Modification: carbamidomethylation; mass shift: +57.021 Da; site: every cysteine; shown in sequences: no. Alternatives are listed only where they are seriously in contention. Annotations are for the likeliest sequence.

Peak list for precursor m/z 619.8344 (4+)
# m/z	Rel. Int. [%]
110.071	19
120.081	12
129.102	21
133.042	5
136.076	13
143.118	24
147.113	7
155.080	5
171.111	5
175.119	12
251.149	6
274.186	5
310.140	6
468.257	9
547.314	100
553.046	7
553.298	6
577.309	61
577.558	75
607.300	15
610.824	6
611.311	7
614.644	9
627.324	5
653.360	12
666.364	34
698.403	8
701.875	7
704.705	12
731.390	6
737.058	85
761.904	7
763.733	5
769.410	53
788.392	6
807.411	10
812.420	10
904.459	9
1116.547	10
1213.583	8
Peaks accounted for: 143.12 a2; 155.08 internal GP; 171.11 b2; 175.12 y1; 310.14 internal PPD; 468.26 y15^3; 547.31 y12^2; 553.05 y24^4; 553.30 y24^4 M+1; 577.31 b13-H2O^2; 653.36 y14^2; 666.36 y22^3; 698.40 y8; 701.88 y15^2; 704.71 y23^3; 737.06 y24^3; 769.41 y25^3
Top hit: GLPPDAGPRAAAPPDAPARPAVAGAGR
Posterior probability: 90%
Chemical formula: C107H174N36O32
Monoisotopic mass: 2475.3095 Da
Intensity explained: 62%
Bonds covered: 9 of 26
Observed mass: 2475.308 Da
Residues the ladder does not order: G1-L2, A6-A12, P14-D15, A16-R19, P20-G26

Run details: Recorded for this sample: run type: standard. MS/MS fragmentation: HCD. Origin: chemical peptide synthesis.